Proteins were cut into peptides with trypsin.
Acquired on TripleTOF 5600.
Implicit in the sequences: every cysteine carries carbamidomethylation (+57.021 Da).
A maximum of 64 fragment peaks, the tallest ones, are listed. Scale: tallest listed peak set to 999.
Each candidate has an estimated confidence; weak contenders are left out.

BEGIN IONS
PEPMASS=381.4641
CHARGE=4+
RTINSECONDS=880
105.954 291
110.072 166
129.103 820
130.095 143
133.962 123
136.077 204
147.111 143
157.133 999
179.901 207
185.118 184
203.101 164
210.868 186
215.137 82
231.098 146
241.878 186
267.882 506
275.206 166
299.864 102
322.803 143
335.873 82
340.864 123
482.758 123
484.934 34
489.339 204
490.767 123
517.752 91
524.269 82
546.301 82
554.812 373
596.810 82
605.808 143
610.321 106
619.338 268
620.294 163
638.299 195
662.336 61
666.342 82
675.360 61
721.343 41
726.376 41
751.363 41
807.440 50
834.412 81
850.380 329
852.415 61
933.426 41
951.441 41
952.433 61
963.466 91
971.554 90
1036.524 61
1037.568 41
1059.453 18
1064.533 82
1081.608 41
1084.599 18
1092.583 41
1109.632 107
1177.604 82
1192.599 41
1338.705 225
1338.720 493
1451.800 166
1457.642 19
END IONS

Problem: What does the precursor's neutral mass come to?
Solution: The expression (m/z − 1.00728) × 4 evaluates to 1521.827 Da.

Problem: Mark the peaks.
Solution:
y1 147.111
y2 275.206
y4 489.339
y8 971.554
y9++ 554.812
y10++ 619.338
y11 1338.705
y12 1451.800
b9++ 517.752
y1-H2O 129.103
y9-NH3++ 546.301
y10-H2O++ 610.321
a2 157.133
immonium H 110.072

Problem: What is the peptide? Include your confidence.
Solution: ALTEHRNPDTLKK
Confidence: 0.99
Next best: -

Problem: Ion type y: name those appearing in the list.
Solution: y1, y2, y4, y8, y9, y10, y11 and y12.

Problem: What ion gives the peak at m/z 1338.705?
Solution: At m/z 1338.705 the ion is y11, which denotes the last 11 residues (TEHRNPDTLKK), charge 1+.

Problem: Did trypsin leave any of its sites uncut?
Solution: 2 skipped, after R6 and K12.

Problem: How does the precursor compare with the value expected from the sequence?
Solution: m/z (calc) = 381.4639; error = +0.6 ppm.